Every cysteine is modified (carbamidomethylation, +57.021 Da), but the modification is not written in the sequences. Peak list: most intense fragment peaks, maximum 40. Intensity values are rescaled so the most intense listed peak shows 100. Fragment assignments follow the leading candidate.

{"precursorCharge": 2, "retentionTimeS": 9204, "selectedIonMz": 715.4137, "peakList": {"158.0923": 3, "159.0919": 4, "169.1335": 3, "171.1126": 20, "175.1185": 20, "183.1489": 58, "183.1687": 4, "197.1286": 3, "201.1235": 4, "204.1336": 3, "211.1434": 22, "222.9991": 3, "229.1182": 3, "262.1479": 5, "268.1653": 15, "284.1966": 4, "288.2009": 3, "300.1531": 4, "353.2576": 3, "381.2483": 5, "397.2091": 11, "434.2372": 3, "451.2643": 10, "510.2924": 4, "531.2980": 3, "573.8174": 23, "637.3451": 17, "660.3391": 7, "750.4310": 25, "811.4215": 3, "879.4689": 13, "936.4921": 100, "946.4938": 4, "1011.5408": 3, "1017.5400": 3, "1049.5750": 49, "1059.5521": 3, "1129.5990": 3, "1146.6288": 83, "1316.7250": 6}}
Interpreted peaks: 158.0923 (y1-17), 159.0919 (imm W), 171.1126 (b2), 175.1185 (y1), 183.1489 (internal LP-28), 211.1434 (internal LP), 268.1653 (internal GLP), 284.1966 (b3), 288.2009 (y2), 300.1531 (internal LGE), 381.2483 (b4), 397.2091 (internal PLGE), 434.2372 (y3-17), 451.2643 (y3), 510.2924 (internal PLGEL), 573.8174 (y9^2), 637.3451 (y4), 750.4310 (y5), 879.4689 (y6), 936.4921 (y7), 1049.5750 (y8), 1129.5990 (y9-17), 1146.6288 (y9), 1316.7250 (y11)
Top hit: LGLPLGELWYLR (confident)
Modified residues: none
Calculated mass: 1428.8129 Da
Share of listed intensity explained: 90%
Backbone bonds with an ion: 11 of 11
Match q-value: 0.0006
Observed mass: 1428.813 Da
Order not fixed by the main ion series: none

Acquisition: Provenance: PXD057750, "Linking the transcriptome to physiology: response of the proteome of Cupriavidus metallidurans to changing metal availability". The sample was sourced from Cupriavidus metallidurans CH34. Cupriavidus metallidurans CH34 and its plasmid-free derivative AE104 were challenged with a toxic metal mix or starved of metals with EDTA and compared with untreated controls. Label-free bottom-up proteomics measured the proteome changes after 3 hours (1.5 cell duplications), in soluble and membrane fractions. Experimental condition: medium: Tris-buffered mineral salt medium with sodium gluconate. The digest was prepared with trypsin. Data were collected with HCD fragmentation on Orbitrap Exploris 480.